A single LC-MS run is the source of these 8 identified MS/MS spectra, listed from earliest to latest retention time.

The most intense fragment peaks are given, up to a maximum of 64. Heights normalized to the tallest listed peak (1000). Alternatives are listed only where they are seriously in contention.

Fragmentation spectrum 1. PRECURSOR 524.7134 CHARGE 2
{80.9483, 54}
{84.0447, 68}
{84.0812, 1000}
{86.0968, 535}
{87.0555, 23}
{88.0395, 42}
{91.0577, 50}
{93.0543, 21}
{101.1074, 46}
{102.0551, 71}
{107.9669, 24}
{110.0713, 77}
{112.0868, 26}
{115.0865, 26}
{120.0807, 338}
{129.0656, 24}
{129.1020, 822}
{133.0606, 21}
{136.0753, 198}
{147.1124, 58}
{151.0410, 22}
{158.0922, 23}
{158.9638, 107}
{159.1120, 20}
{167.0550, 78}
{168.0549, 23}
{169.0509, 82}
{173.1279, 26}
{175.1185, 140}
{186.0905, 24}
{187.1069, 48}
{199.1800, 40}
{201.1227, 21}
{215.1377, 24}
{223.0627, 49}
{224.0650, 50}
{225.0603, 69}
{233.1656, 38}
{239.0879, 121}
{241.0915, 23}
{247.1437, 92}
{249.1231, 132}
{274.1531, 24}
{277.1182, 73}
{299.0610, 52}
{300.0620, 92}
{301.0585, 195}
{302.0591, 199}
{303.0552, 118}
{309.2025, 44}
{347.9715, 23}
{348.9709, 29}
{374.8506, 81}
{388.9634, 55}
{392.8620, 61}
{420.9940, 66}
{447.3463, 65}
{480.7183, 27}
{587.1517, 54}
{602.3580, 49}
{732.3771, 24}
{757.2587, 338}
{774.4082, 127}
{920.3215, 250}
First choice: KYGLNC[+45.9877]C[+45.9877]R
Confidence: strong
Assignments:
{80.9483, 54} = unknown
{84.0447, 68} = unknown
{84.0812, 1000} = imm. K-NH3
{86.0968, 535} = imm. L/I
{87.0555, 23} = imm. N
{88.0395, 42} = unknown
{91.0577, 50} = unknown
{93.0543, 21} = unknown
{101.1074, 46} = a1
{102.0551, 71} = unknown
{107.9669, 24} = unknown
{110.0713, 77} = unknown
{112.0868, 26} = imm. R-NH3
{115.0865, 26} = unknown
{120.0807, 338} = unknown
{129.0656, 24} = unknown
{129.1020, 822} = unknown
{133.0606, 21} = unknown
{136.0753, 198} = imm. Y
{147.1124, 58} = unknown
{151.0410, 22} = unknown
{158.0922, 23} = y1-NH3
{158.9638, 107} = unknown
{159.1120, 20} = unknown
{167.0550, 78} = unknown
{168.0549, 23} = unknown
{169.0509, 82} = unknown
{173.1279, 26} = unknown
{175.1185, 140} = y1
{186.0905, 24} = unknown
{187.1069, 48} = unknown
{199.1800, 40} = unknown
{201.1227, 21} = unknown
{215.1377, 24} = unknown
{223.0627, 49} = unknown
{224.0650, 50} = unknown
{225.0603, 69} = unknown
{233.1656, 38} = unknown
{239.0879, 121} = unknown
{241.0915, 23} = unknown
{247.1437, 92} = unknown
{249.1231, 132} = unknown
{274.1531, 24} = b2-H2O
{277.1182, 73} = unknown
{299.0610, 52} = unknown
{300.0620, 92} = unknown
{301.0585, 195} = unknown
{302.0591, 199} = unknown
{303.0552, 118} = unknown
{309.2025, 44} = unknown
{347.9715, 23} = unknown
{348.9709, 29} = unknown
{374.8506, 81} = unknown
{388.9634, 55} = unknown
{392.8620, 61} = unknown
{420.9940, 66} = unknown
{447.3463, 65} = unknown
{480.7183, 27} = unknown
{587.1517, 54} = y4
{602.3580, 49} = unknown
{732.3771, 24} = unknown
{757.2587, 338} = y6
{774.4082, 127} = unknown
{920.3215, 250} = y7

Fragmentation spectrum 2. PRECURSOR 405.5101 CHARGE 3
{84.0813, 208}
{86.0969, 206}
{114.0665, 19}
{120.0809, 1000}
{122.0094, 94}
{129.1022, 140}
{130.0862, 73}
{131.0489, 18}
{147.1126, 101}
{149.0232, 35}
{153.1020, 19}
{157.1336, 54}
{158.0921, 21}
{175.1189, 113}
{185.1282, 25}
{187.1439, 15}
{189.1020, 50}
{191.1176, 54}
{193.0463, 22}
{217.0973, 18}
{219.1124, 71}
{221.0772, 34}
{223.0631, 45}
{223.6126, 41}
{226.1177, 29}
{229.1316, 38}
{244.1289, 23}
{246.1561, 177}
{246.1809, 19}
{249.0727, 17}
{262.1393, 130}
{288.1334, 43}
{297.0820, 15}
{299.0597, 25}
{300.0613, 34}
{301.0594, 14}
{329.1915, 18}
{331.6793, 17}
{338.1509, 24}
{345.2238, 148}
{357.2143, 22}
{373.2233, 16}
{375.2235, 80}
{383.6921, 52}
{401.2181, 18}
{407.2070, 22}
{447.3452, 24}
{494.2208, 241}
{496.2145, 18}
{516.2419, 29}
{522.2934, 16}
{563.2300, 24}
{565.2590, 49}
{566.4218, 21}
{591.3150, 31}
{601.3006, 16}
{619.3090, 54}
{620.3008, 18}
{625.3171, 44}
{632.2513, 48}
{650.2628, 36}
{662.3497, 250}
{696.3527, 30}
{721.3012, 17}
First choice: KIDC[+45.9877]GSAC[+45.9877]VAR
Confidence: strong
Assignments:
{84.0813, 208} = imm. K-NH3
{86.0969, 206} = imm. L/I
{114.0665, 19} = unknown
{120.0809, 1000} = unknown
{122.0094, 94} = unknown
{129.1022, 140} = unknown
{130.0862, 73} = unknown
{131.0489, 18} = unknown
{147.1126, 101} = unknown
{149.0232, 35} = unknown
{153.1020, 19} = unknown
{157.1336, 54} = unknown
{158.0921, 21} = y1-NH3
{175.1189, 113} = y1
{185.1282, 25} = unknown
{187.1439, 15} = unknown
{189.1020, 50} = unknown
{191.1176, 54} = unknown
{193.0463, 22} = unknown
{217.0973, 18} = unknown
{219.1124, 71} = unknown
{221.0772, 34} = unknown
{223.0631, 45} = unknown
{223.6126, 41} = unknown
{226.1177, 29} = unknown
{229.1316, 38} = y2-NH3
{244.1289, 23} = unknown
{246.1561, 177} = y2
{246.1809, 19} = unknown
{249.0727, 17} = unknown
{262.1393, 130} = unknown
{288.1334, 43} = unknown
{297.0820, 15} = unknown
{299.0597, 25} = unknown
{300.0613, 34} = unknown
{301.0594, 14} = unknown
{329.1915, 18} = unknown
{331.6793, 17} = unknown
{338.1509, 24} = unknown
{345.2238, 148} = y3
{357.2143, 22} = b3
{373.2233, 16} = unknown
{375.2235, 80} = unknown
{383.6921, 52} = unknown
{401.2181, 18} = unknown
{407.2070, 22} = unknown
{447.3452, 24} = unknown
{494.2208, 241} = y4
{496.2145, 18} = unknown
{516.2419, 29} = unknown
{522.2934, 16} = unknown
{563.2300, 24} = b5
{565.2590, 49} = y5
{566.4218, 21} = unknown
{591.3150, 31} = unknown
{601.3006, 16} = unknown
{619.3090, 54} = unknown
{620.3008, 18} = unknown
{625.3171, 44} = unknown
{632.2513, 48} = b6-H2O
{650.2628, 36} = b6
{662.3497, 250} = unknown
{696.3527, 30} = unknown
{721.3012, 17} = b7

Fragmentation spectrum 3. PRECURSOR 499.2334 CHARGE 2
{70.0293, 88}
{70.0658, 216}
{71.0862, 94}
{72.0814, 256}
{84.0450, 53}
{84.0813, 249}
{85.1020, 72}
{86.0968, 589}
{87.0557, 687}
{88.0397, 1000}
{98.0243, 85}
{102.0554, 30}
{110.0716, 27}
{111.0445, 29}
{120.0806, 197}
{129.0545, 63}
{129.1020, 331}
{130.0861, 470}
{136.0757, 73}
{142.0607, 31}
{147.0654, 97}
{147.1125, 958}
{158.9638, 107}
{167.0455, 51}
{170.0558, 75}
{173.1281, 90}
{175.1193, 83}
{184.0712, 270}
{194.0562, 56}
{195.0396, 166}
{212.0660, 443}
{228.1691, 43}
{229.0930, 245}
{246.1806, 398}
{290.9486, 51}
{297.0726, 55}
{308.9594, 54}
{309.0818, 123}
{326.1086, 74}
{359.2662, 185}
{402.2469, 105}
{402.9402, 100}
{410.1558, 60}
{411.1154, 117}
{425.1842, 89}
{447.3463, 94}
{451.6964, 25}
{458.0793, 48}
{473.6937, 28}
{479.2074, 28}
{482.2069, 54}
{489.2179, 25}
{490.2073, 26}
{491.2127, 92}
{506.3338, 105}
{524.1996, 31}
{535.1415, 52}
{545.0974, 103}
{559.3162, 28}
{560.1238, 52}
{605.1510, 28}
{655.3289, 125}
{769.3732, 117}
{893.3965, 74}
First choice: NNNC[+45.9877]FLVK
Confidence: strong
Protein: Large ribosomal subunit protein eL28z (RPL28A, O82204)
Organism: Arabidopsis thaliana
Assignments:
{70.0293, 88} = unknown
{70.0658, 216} = unknown
{71.0862, 94} = unknown
{72.0814, 256} = imm. V
{84.0450, 53} = unknown
{84.0813, 249} = imm. K-NH3
{85.1020, 72} = unknown
{86.0968, 589} = imm. L/I
{87.0557, 687} = a1
{88.0397, 1000} = unknown
{98.0243, 85} = unknown
{102.0554, 30} = unknown
{110.0716, 27} = unknown
{111.0445, 29} = unknown
{120.0806, 197} = imm. F
{129.0545, 63} = unknown
{129.1020, 331} = y1-H2O
{130.0861, 470} = y1-NH3
{136.0757, 73} = unknown
{142.0607, 31} = unknown
{147.0654, 97} = unknown
{147.1125, 958} = y1
{158.9638, 107} = unknown
{167.0455, 51} = unknown
{170.0558, 75} = unknown
{173.1281, 90} = unknown
{175.1193, 83} = unknown
{184.0712, 270} = unknown
{194.0562, 56} = unknown
{195.0396, 166} = unknown
{212.0660, 443} = b2-NH3
{228.1691, 43} = y2-H2O
{229.0930, 245} = b2
{246.1806, 398} = y2
{290.9486, 51} = unknown
{297.0726, 55} = int(C[+45.9877]F)
{308.9594, 54} = unknown
{309.0818, 123} = unknown
{326.1086, 74} = b3-NH3
{359.2662, 185} = y3
{402.2469, 105} = unknown
{402.9402, 100} = unknown
{410.1558, 60} = int(C[+45.9877]FL)
{411.1154, 117} = int(NC[+45.9877]F)
{425.1842, 89} = unknown
{447.3463, 94} = unknown
{451.6964, 25} = unknown
{458.0793, 48} = unknown
{473.6937, 28} = unknown
{479.2074, 28} = unknown
{482.2069, 54} = unknown
{489.2179, 25} = unknown
{490.2073, 26} = unknown
{491.2127, 92} = unknown
{506.3338, 105} = y4
{524.1996, 31} = int(NC[+45.9877]FL)
{535.1415, 52} = unknown
{545.0974, 103} = unknown
{559.3162, 28} = unknown
{560.1238, 52} = unknown
{605.1510, 28} = unknown
{655.3289, 125} = y5
{769.3732, 117} = y6
{893.3965, 74} = unknown

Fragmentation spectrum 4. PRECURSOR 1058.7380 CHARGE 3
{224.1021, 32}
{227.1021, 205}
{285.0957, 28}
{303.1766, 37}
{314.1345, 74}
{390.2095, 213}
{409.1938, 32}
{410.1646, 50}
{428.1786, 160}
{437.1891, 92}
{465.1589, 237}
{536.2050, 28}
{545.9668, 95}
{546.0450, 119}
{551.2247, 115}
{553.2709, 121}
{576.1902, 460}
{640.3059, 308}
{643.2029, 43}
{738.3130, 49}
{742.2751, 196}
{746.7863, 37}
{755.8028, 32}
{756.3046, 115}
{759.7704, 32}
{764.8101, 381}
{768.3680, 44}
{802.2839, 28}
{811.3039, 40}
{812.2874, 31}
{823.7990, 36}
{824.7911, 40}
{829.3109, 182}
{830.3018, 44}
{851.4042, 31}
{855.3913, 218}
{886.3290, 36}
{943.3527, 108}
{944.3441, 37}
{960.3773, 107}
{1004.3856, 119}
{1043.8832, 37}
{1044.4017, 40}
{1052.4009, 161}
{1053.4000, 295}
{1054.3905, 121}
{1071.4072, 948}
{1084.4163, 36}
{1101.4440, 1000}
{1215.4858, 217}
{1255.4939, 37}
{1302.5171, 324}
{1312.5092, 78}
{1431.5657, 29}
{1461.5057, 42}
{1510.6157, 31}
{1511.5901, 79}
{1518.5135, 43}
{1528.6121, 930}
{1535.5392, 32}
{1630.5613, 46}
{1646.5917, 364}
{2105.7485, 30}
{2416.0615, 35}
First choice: GGQGHGC[+45.9877]VSGGQPSGC[+45.9877]GQPESNPC[+45.9877]SQSYSQR
Confidence: strong
Protein: Filaggrin-2 (FLG2, Q5D862)
Organism: Homo sapiens
Assignments:
{224.1021, 32} = unknown
{227.1021, 205} = int(PE)
{285.0957, 28} = unknown
{303.1766, 37} = y2
{314.1345, 74} = int(PES)
{390.2095, 213} = y3
{409.1938, 32} = a5
{410.1646, 50} = unknown
{428.1786, 160} = int(PESN)
{437.1891, 92} = b5
{465.1589, 237} = unknown
{536.2050, 28} = b12^2
{545.9668, 95} = unknown
{546.0450, 119} = unknown
{551.2247, 115} = y9^2
{553.2709, 121} = y4
{576.1902, 460} = int(PSGC[+45.9877]GQ)
{640.3059, 308} = y5
{643.2029, 43} = b7
{738.3130, 49} = unknown
{742.2751, 196} = b8
{746.7863, 37} = unknown
{755.8028, 32} = y13-H2O^2
{756.3046, 115} = y13-NH3^2
{759.7704, 32} = b17^2
{764.8101, 381} = y13^2
{768.3680, 44} = y6
{802.2839, 28} = unknown
{811.3039, 40} = b9-H2O
{812.2874, 31} = b9-NH3
{823.7990, 36} = b18^2
{824.7911, 40} = unknown
{829.3109, 182} = b9
{830.3018, 44} = unknown
{851.4042, 31} = unknown
{855.3913, 218} = y7
{886.3290, 36} = b10
{943.3527, 108} = b11
{944.3441, 37} = unknown
{960.3773, 107} = unknown
{1004.3856, 119} = y8
{1043.8832, 37} = y19-NH3^2
{1044.4017, 40} = unknown
{1052.4009, 161} = y19^2
{1053.4000, 295} = b12-H2O
{1054.3905, 121} = b12-NH3
{1071.4072, 948} = b12
{1084.4163, 36} = y9-NH3
{1101.4440, 1000} = y9
{1215.4858, 217} = y10
{1255.4939, 37} = b14
{1302.5171, 324} = y11
{1312.5092, 78} = b15
{1431.5657, 29} = y12
{1461.5057, 42} = b16
{1510.6157, 31} = y13-H2O
{1511.5901, 79} = y13-NH3
{1518.5135, 43} = unknown
{1528.6121, 930} = y13
{1535.5392, 32} = unknown
{1630.5613, 46} = unknown
{1646.5917, 364} = b18
{2105.7485, 30} = unknown
{2416.0615, 35} = unknown

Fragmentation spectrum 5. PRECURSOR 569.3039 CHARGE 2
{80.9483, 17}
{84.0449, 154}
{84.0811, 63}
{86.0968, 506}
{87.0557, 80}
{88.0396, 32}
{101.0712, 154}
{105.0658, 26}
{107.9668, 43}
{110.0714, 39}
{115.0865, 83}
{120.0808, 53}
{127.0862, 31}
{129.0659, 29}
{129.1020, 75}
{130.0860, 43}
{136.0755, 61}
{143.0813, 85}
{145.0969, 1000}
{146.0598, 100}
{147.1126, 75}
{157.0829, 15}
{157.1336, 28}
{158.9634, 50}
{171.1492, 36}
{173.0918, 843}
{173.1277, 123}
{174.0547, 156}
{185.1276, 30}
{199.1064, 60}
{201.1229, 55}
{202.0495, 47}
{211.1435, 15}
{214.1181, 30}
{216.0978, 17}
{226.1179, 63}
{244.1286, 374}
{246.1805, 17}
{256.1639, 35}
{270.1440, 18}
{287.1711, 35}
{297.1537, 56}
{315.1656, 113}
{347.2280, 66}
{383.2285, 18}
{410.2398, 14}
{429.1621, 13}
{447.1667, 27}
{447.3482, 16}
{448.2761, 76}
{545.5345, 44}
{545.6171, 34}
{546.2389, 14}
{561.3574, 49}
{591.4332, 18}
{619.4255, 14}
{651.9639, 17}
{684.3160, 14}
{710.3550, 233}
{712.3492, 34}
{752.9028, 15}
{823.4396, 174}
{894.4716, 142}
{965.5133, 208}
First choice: TAAALC[+45.9877]LTTVK
Confidence: strong
Assignments:
{80.9483, 17} = unknown
{84.0449, 154} = unknown
{84.0811, 63} = imm. K-NH3
{86.0968, 506} = imm. L/I
{87.0557, 80} = unknown
{88.0396, 32} = unknown
{101.0712, 154} = unknown
{105.0658, 26} = unknown
{107.9668, 43} = unknown
{110.0714, 39} = unknown
{115.0865, 83} = int(AA-CO)
{120.0808, 53} = unknown
{127.0862, 31} = unknown
{129.0659, 29} = unknown
{129.1020, 75} = y1-H2O
{130.0860, 43} = y1-NH3
{136.0755, 61} = unknown
{143.0813, 85} = int(AA)
{145.0969, 1000} = a2
{146.0598, 100} = unknown
{147.1126, 75} = y1
{157.0829, 15} = unknown
{157.1336, 28} = int(AL-CO)
{158.9634, 50} = unknown
{171.1492, 36} = unknown
{173.0918, 843} = b2
{173.1277, 123} = int(TV-CO)
{174.0547, 156} = unknown
{185.1276, 30} = int(AL)
{199.1064, 60} = unknown
{201.1229, 55} = int(TV)
{202.0495, 47} = unknown
{211.1435, 15} = unknown
{214.1181, 30} = int(AAA)
{216.0978, 17} = unknown
{226.1179, 63} = b3-H2O
{244.1286, 374} = b3
{246.1805, 17} = y2
{256.1639, 35} = int(AAL)
{270.1440, 18} = unknown
{287.1711, 35} = a4
{297.1537, 56} = b4-H2O
{315.1656, 113} = b4
{347.2280, 66} = y3
{383.2285, 18} = unknown
{410.2398, 14} = b5-H2O
{429.1621, 13} = unknown
{447.1667, 27} = unknown
{447.3482, 16} = unknown
{448.2761, 76} = y4
{545.5345, 44} = unknown
{545.6171, 34} = unknown
{546.2389, 14} = unknown
{561.3574, 49} = y5
{591.4332, 18} = unknown
{619.4255, 14} = unknown
{651.9639, 17} = unknown
{684.3160, 14} = unknown
{710.3550, 233} = y6
{712.3492, 34} = unknown
{752.9028, 15} = unknown
{823.4396, 174} = y7
{894.4716, 142} = y8
{965.5133, 208} = y9

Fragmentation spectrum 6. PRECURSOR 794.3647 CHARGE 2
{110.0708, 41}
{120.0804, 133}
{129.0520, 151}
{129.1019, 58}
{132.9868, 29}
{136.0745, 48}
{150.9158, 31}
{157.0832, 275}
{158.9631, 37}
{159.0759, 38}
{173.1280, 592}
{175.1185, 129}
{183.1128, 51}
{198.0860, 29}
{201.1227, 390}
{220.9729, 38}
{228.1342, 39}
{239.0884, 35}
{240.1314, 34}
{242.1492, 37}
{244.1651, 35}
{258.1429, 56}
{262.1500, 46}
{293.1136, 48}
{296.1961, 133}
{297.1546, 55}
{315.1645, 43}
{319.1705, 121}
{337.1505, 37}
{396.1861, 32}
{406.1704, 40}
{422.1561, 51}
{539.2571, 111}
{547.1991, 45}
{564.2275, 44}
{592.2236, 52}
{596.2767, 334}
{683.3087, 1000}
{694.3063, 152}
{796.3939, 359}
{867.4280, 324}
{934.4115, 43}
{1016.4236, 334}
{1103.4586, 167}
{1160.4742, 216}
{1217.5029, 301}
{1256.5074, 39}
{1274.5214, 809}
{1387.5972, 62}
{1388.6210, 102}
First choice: ISIGGGSC[+45.9877]AISGGYGSR
Confidence: strong
Assignments:
{110.0708, 41} = unknown
{120.0804, 133} = unknown
{129.0520, 151} = unknown
{129.1019, 58} = unknown
{132.9868, 29} = unknown
{136.0745, 48} = imm. Y
{150.9158, 31} = unknown
{157.0832, 275} = unknown
{158.9631, 37} = unknown
{159.0759, 38} = unknown
{173.1280, 592} = a2
{175.1185, 129} = y1
{183.1128, 51} = b2-H2O
{198.0860, 29} = unknown
{201.1227, 390} = b2
{220.9729, 38} = unknown
{228.1342, 39} = int(IGG)
{239.0884, 35} = unknown
{240.1314, 34} = int(SIG-H2O)
{242.1492, 37} = unknown
{244.1651, 35} = unknown
{258.1429, 56} = int(SIG)
{262.1500, 46} = y2
{293.1136, 48} = unknown
{296.1961, 133} = b3-H2O
{297.1546, 55} = unknown
{315.1645, 43} = int(SIGG)
{319.1705, 121} = y3
{337.1505, 37} = unknown
{396.1861, 32} = unknown
{406.1704, 40} = unknown
{422.1561, 51} = unknown
{539.2571, 111} = y5
{547.1991, 45} = unknown
{564.2275, 44} = unknown
{592.2236, 52} = unknown
{596.2767, 334} = y6
{683.3087, 1000} = y7
{694.3063, 152} = y15^2
{796.3939, 359} = y8
{867.4280, 324} = y9
{934.4115, 43} = unknown
{1016.4236, 334} = y10
{1103.4586, 167} = y11
{1160.4742, 216} = y12
{1217.5029, 301} = y13
{1256.5074, 39} = y14-H2O
{1274.5214, 809} = y14
{1387.5972, 62} = y15
{1388.6210, 102} = unknown

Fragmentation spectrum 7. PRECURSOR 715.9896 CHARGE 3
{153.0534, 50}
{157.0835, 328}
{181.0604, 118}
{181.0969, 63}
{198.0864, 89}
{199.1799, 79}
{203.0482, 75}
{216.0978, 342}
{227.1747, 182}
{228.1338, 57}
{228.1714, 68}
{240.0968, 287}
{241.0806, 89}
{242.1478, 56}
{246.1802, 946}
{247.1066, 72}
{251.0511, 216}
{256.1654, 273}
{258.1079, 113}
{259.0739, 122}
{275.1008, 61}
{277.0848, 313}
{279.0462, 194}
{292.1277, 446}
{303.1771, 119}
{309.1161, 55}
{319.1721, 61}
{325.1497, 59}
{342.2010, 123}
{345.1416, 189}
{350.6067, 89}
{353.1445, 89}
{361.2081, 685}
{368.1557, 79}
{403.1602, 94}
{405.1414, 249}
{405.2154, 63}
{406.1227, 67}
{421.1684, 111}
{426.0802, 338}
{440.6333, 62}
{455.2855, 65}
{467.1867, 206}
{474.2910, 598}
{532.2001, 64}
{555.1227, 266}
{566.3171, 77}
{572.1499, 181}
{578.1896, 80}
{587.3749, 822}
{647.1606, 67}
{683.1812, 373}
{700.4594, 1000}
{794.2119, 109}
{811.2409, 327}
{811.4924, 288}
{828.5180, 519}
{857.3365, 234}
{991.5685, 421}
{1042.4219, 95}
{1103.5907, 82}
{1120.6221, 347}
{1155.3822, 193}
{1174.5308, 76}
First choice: C[+45.9877]EM[+15.9949]EQQSQEYQILLDVK
Confidence: strong
Protein: Keratin, type I cytoskeletal 16 (KRT16, P08779)
Organism: Homo sapiens
Assignments:
{153.0534, 50} = unknown
{157.0835, 328} = unknown
{181.0604, 118} = unknown
{181.0969, 63} = unknown
{198.0864, 89} = int(QS-H2O)
{199.1799, 79} = int(IL-CO)
{203.0482, 75} = unknown
{216.0978, 342} = int(QS)
{227.1747, 182} = int(IL)
{228.1338, 57} = unknown
{228.1714, 68} = y2-H2O
{240.0968, 287} = int(EQ-H2O)
{241.0806, 89} = unknown
{242.1478, 56} = int(QI)
{246.1802, 946} = y2
{247.1066, 72} = unknown
{251.0511, 216} = a2
{256.1654, 273} = unknown
{258.1079, 113} = int(EQ)
{259.0739, 122} = int(EM[+15.9949]-H2O)
{275.1008, 61} = unknown
{277.0848, 313} = int(EM[+15.9949])
{279.0462, 194} = b2
{292.1277, 446} = int(YQ)
{303.1771, 119} = unknown
{309.1161, 55} = unknown
{319.1721, 61} = unknown
{325.1497, 59} = unknown
{342.2010, 123} = int(LLD)
{345.1416, 189} = int(SQE)
{350.6067, 89} = unknown
{353.1445, 89} = unknown
{361.2081, 685} = y3
{368.1557, 79} = unknown
{403.1602, 94} = int(QEY-H2O)
{405.1414, 249} = int(M[+15.9949]EQ)
{405.2154, 63} = int(YQI)
{406.1227, 67} = unknown
{421.1684, 111} = int(QEY)
{426.0802, 338} = b3
{440.6333, 62} = unknown
{455.2855, 65} = int(ILLD)
{467.1867, 206} = unknown
{474.2910, 598} = y4
{532.2001, 64} = unknown
{555.1227, 266} = b4
{566.3171, 77} = unknown
{572.1499, 181} = unknown
{578.1896, 80} = unknown
{587.3749, 822} = y5
{647.1606, 67} = unknown
{683.1812, 373} = b5
{700.4594, 1000} = y6
{794.2119, 109} = b6-NH3
{811.2409, 327} = b6
{811.4924, 288} = y7-NH3
{828.5180, 519} = y7
{857.3365, 234} = unknown
{991.5685, 421} = unknown
{1042.4219, 95} = unknown
{1103.5907, 82} = y9-NH3
{1120.6221, 347} = y9
{1155.3822, 193} = b9
{1174.5308, 76} = unknown

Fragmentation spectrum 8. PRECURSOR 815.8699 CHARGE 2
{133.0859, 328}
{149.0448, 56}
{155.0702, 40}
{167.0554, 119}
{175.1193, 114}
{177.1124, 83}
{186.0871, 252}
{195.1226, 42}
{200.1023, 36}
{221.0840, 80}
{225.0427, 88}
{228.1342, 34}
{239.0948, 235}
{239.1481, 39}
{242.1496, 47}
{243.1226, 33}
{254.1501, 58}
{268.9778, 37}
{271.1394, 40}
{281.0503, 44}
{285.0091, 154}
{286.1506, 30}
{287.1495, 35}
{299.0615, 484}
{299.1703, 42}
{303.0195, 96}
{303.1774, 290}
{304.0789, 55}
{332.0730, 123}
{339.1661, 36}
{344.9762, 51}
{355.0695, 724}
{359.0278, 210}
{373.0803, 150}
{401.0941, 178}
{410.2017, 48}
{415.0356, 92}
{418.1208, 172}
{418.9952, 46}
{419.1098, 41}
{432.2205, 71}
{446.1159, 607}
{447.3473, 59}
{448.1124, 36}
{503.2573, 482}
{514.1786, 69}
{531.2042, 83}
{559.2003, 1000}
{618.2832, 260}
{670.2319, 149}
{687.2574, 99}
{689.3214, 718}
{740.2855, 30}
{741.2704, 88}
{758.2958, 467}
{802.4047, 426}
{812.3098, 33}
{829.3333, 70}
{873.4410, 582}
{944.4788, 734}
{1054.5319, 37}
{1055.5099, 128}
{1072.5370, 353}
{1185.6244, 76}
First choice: [-17.0265]-QC[+45.9877]ANLQAAIADAEQR
Confidence: strong
Assignments:
{133.0859, 328} = unknown
{149.0448, 56} = unknown
{155.0702, 40} = unknown
{167.0554, 119} = unknown
{175.1193, 114} = y1
{177.1124, 83} = unknown
{186.0871, 252} = int(AN)
{195.1226, 42} = unknown
{200.1023, 36} = int(QA)
{221.0840, 80} = unknown
{225.0427, 88} = unknown
{228.1342, 34} = int(NL)
{239.0948, 235} = unknown
{239.1481, 39} = unknown
{242.1496, 47} = int(LQ)
{243.1226, 33} = unknown
{254.1501, 58} = unknown
{268.9778, 37} = unknown
{271.1394, 40} = int(QAA)
{281.0503, 44} = unknown
{285.0091, 154} = unknown
{286.1506, 30} = y2-NH3
{287.1495, 35} = unknown
{299.0615, 484} = unknown
{299.1703, 42} = int(ANL)
{303.0195, 96} = unknown
{303.1774, 290} = y2
{304.0789, 55} = a3
{332.0730, 123} = b3
{339.1661, 36} = unknown
{344.9762, 51} = unknown
{355.0695, 724} = unknown
{359.0278, 210} = unknown
{373.0803, 150} = unknown
{401.0941, 178} = unknown
{410.2017, 48} = unknown
{415.0356, 92} = unknown
{418.1208, 172} = a4
{418.9952, 46} = unknown
{419.1098, 41} = unknown
{432.2205, 71} = y3
{446.1159, 607} = b4
{447.3473, 59} = unknown
{448.1124, 36} = unknown
{503.2573, 482} = y4
{514.1786, 69} = unknown
{531.2042, 83} = a5
{559.2003, 1000} = b5
{618.2832, 260} = y5
{670.2319, 149} = b6-NH3
{687.2574, 99} = b6
{689.3214, 718} = y6
{740.2855, 30} = b7-H2O
{741.2704, 88} = b7-NH3
{758.2958, 467} = b7
{802.4047, 426} = y7
{812.3098, 33} = b8-NH3
{829.3333, 70} = b8
{873.4410, 582} = y8
{944.4788, 734} = y9
{1054.5319, 37} = y10-H2O
{1055.5099, 128} = y10-NH3
{1072.5370, 353} = y10
{1185.6244, 76} = y11

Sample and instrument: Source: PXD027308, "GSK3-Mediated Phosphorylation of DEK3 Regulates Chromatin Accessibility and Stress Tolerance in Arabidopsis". Species: Arabidopsis thaliana. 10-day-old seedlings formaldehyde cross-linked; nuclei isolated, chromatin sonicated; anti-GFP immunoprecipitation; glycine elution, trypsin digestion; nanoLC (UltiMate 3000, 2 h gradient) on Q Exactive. Digestion enzyme: trypsin. Mass spectrometer Q Exactive, fragmentation HCD.